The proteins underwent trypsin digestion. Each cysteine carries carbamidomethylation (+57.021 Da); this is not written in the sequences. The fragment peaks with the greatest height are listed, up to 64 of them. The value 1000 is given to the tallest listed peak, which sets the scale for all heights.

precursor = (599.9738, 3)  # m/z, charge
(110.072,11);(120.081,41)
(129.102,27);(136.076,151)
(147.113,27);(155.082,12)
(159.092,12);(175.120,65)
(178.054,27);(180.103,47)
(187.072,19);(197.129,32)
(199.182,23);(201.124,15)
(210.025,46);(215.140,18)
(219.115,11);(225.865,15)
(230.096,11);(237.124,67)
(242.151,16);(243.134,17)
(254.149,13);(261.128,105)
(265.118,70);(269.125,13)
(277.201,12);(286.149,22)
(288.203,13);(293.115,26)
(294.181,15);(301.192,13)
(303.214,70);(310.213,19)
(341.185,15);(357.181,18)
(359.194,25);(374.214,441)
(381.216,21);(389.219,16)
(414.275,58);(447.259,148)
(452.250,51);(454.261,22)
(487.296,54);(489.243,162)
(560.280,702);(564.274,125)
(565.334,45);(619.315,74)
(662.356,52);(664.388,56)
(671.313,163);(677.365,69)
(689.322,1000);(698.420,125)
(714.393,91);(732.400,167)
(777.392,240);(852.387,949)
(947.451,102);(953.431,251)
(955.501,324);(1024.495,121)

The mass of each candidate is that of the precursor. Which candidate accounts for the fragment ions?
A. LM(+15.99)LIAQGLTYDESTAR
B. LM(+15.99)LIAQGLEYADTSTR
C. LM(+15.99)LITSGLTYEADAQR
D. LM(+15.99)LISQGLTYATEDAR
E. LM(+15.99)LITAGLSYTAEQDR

Answer C: LM(+15.99)LITSGLTYEADAQR. Totals of matched b and y ions: 4 for A, 4 for B, 10 for C, 4 for D and 4 for E.

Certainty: secure, 99%
Ion assignments:
689.322,y6
852.387,y7
560.280,y5
374.214,b3
953.431,y8
732.400,b7
671.313,y6-H2O
489.243,y4
136.076,Imm-Y
261.128,b2
714.393,b7-H2O
265.118,internal TY
237.124,internal TY-CO
175.120,y1
487.296,b4
197.129,b2-CH4SO
293.115,internal YE
359.194,internal ITSG
286.149,y2-NH3
187.072,internal AD
310.213,b3-CH4SO
215.140,internal IT